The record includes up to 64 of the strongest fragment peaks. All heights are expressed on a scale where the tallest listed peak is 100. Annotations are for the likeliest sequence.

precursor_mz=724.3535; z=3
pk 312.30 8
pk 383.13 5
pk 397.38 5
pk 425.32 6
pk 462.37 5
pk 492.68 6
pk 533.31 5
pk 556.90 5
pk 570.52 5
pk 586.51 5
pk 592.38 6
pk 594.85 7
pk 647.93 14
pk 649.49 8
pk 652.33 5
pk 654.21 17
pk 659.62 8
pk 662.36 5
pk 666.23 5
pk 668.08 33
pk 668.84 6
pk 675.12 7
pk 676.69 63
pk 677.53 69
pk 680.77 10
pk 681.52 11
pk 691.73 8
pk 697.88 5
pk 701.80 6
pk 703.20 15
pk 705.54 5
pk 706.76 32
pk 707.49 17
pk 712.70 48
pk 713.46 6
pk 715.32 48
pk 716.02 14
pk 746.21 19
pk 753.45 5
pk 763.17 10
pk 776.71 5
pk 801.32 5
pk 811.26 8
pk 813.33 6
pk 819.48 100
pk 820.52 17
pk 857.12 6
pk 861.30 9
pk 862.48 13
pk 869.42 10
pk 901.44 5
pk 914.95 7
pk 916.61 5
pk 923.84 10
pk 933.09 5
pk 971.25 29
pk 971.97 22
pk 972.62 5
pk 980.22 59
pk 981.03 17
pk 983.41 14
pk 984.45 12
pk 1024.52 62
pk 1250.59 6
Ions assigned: 533.31 -> y5; 811.26 -> y7; 983.41 -> y9; 676.69 -> y13++; 712.70 -> y14++; 923.84 -> y18++; 980.22 -> y19++; 819.48 -> b8; 916.61 -> b9; 594.85 -> b12++; 652.33 -> b13++; 680.77 -> b14++; 820.52 -> b8 13C
Peptide candidates:
1. VIIDLHGAPGSQN(deam)GYDNSGQK, probability 90%
PTMs: deamidation on N13
Bond coverage: 9 of 20
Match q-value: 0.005
From protein: Glycoside hydrolase family 5 protein (M408DRAFT_327240, A0A0C2XSA6)
Location: 161-181
Order not shown by the fragments: V1-I2, D4-G7, G10-Q12, Y15-D16, N17-K21

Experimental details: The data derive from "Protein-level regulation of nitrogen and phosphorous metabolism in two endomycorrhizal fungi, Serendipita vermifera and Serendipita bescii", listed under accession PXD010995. Biological source: Serendipita vermifera MAFF 305830. Proteins were proteolysed with trypsin. The fragment scans are low resolution (about ±0.5 m/z).